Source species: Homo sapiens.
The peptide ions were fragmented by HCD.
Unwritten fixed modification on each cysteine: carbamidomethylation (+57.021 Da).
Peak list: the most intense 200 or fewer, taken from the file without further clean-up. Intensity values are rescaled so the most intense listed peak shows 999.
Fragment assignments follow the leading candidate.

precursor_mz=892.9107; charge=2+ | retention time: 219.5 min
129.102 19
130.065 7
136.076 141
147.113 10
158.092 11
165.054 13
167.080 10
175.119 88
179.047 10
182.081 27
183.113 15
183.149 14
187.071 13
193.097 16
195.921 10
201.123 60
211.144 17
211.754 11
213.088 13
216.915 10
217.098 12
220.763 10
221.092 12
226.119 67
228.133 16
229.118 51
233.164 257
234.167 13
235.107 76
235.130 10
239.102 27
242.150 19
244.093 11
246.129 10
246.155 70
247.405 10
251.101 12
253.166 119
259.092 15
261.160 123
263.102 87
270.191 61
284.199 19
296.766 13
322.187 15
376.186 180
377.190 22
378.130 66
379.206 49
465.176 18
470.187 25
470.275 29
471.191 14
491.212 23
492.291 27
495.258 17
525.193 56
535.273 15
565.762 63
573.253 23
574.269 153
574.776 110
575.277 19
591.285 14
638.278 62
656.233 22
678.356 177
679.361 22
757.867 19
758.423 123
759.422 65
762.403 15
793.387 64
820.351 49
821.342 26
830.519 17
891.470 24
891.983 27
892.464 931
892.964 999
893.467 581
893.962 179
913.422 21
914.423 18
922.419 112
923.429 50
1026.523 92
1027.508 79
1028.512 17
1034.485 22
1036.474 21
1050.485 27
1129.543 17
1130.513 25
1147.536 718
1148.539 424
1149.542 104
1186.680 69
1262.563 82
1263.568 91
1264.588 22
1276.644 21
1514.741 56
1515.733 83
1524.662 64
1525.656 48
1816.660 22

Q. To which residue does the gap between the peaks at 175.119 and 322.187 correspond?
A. Spacing 147.068 -> phenylalanine (F), residue mass 147.068.

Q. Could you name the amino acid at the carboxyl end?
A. Arginine, i.e. R.

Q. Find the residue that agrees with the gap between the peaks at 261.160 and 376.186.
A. The residue matching the gap of 115.026 is aspartate (D), residue mass 115.027.

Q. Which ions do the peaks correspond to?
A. 158.09 y1-NH3, 175.12 y1, 187.07 int. GE, 213.09 int. DP, 226.12 int. PQ, 233.16 a2, 234.17 a2 M+1, 235.11 int. FD-CO, 261.16 b2, 263.10 int. FD, 322.19 y2, 376.19 b3, 377.19 b3 M+1, 378.13 int. DFD, 379.21 y3, 470.19 int. DPQE, 471.19 int. DPQE M+1, 492.29 y4, 565.76 y10-NH3^2+, 574.27 y10^2+, 574.78 y10^2+ M+1, 575.28 y10^2+ M+2, 638.28 b5, 678.36 y6, 679.36 y6 M+1, 793.39 y7, 922.42 y8, 923.43 y8 M+1, 1050.49 y9, 1129.54 y10-H2O, 1130.51 y10-NH3, 1147.54 y10, 1148.54 y10 M+1, 1149.54 y10 M+2, 1262.56 y11, 1263.57 y11 M+1, 1524.66 y13, 1525.66 y13 M+1

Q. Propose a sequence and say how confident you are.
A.
#1 LFDFDPQEDGELGFR | high

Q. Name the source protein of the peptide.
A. Growth factor receptor-bound protein 2 (GRB2, P62993), residues 164 to 178.

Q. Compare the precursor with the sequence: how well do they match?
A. The mass error is +0.8 ppm, as the calculated m/z is 892.9099.

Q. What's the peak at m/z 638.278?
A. At m/z 638.278 the ion is b5, which denotes the first 5 residues (LFDFD), charge 1+.

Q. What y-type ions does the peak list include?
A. y1, y2, y3, y4, y6, y7, y8, y9, y10, y11 and y13.